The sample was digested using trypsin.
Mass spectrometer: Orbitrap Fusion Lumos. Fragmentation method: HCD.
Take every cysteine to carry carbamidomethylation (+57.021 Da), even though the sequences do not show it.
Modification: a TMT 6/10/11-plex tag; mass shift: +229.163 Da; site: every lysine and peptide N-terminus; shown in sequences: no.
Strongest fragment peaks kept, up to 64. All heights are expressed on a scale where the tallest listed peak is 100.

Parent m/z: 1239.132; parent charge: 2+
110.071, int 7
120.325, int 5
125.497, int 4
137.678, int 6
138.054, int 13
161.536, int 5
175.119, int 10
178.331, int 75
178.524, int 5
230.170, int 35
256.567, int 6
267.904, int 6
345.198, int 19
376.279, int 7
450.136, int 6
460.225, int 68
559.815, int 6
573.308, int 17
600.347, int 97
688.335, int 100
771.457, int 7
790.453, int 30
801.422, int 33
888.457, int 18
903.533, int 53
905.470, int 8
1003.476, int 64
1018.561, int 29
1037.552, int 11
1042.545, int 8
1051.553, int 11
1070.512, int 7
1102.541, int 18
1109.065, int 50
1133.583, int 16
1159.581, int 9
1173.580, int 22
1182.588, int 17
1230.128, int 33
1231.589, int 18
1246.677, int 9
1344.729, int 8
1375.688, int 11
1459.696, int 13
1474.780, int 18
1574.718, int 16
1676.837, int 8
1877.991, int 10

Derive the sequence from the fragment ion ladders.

Converting the precursor at m/z 1239.132 (2+) to neutral mass gives 2476.249 Da.

y ions, from the C-terminus, starting at water plus a proton (19.018):
y(n) 790.453: +771.435 = a gap (residues unknown)
y(n) 903.533: +113.080 = L/I
y(n) 1018.561: +115.028 = D
y(n) 1133.583: +115.022 = D
y(n) 1246.677: +113.094 = L/I
y(n) 1474.780: +228.103 = a gap that may be D + L/I, or E + V, or M + P, or N + N (this step gives no order)
y(n) 1676.837: +202.057 = a gap that may be D + S (this step gives no order)
The last y ion falls 800.42 short of MH+, which corresponds to a gap (residues unknown)

Start at 1.007 (a proton) and follow the b series from the N-terminus:
b1 345.198: +344.191 = D with the terminal +229.16
b2 460.225: +115.027 = D
b3 573.308: +113.083 = L/I
b4 688.335: +115.027 = D
b5 801.422: +113.087 = L/I
b6 888.457: +87.035 = S
b7 1003.476: +115.019 = D
b8 1102.541: +99.065 = V
b9 1231.589: +129.048 = E
b11 1459.696: +228.107 = a gap that may be D + L/I, or E + V, or M + P (this step gives no order)
b12 1574.718: +115.022 = D

Sequence with mass gaps: DDLDLSDVELDDL<gap 771.435>. Mass does not tell L from I, so L stands for either.

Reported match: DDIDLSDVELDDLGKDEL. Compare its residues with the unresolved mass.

GK[+229.1629]DEL weighs 771.433, for the gap of 771.435.
Calculated mass 2476.247 Da; observed 2476.249 Da.

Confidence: 0.99
Matched peaks: y5 at 790.45 | y6 at 903.53 | y7 at 1018.56 | y8 at 1133.58 | y9 at 1246.68 | y11 at 1474.78 | y13 at 1676.84 | b1 at 345.20 | b2 at 460.23 | b3 at 573.31 | b4 at 688.34 | b5 at 801.42 | b6 at 888.46 | b7 at 1003.48 | b8 at 1102.54 | b9 at 1231.59 | b11 at 1459.70 | b12 at 1574.72 | b15++ at 1051.55 | b16++ at 1109.07 | b17++ at 1173.58 | b15-H2O++ at 1042.55 | prec-H2O++ at 1230.13 | tag ion at 230.17